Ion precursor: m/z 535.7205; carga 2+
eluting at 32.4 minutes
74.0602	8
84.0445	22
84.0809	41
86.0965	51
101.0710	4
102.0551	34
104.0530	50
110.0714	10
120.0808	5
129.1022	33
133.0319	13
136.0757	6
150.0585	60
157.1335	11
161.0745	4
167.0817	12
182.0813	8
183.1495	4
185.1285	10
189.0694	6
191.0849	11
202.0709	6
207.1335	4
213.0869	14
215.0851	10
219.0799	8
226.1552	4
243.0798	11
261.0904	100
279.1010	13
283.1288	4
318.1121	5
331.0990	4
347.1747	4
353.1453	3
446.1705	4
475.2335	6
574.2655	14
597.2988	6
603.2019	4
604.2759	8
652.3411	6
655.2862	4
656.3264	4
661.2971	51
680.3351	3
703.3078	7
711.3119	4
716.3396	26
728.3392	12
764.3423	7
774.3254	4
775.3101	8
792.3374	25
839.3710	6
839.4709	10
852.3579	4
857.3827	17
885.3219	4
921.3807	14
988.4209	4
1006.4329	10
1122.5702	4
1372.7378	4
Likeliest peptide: M(ox)AKQEGMEM (almost certain, 99%)
Mods: oxidation on M1; Precursor mass error: +2.1 ppm; Bonds covered: 7 of 8; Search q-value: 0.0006; Protein: Hyaluronan mediated motility receptor (HMMR, O75330); Protein positions: 185-193; Species: Homo sapiens; Precursor neutral mass: 1069.426 Da; Stretches of unproven order: M1-A2
Interpreted peaks: {"y2-H2O": 261.0904, "y1": 150.0585, "b6": 661.2971, "Imm-M": 104.0530, "Imm-K-NH3": 84.0809, "Imm-E": 102.0551, "b7": 792.3374, "Imm-E-H2O": 84.0445, "b8-CH4SO": 857.3827, "b8": 921.3807, "y2": 279.1010, "b7-CH4SO": 728.3392, "a2": 191.0849, "b2": 219.0799, "b5": 604.2759, "b7-NH3": 775.3101, "a7": 764.3423, "b6-CH4SO": 597.2988, "b4": 475.2335, "int. GM": 189.0694, "int. EGM": 318.1121, "b7-H2O": 774.3254, "int. GM-CO": 161.0745, "Imm-Q": 101.0710, "y7": 852.3579, "b3": 347.1747, "int. QEGM": 446.1705}

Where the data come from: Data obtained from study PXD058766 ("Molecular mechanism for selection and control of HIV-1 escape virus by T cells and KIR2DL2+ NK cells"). The study covers Homo sapiens and Human immunodeficiency virus 1. Recorded for this sample: strain: CD4.221-C*12:02; material: B lymphoblastoid cells; treatment: HIV-1 NL4-3 PolV472A infection; genotype: virus Pol V472A mutant; time: 3 days post infection; extract: HLA class I peptides (W6/32 immunoprecipitation); fraction: odd fraction pool. Protease treatment was omitted before the peptides were measured. Analysis was carried out on Q Exactive HF.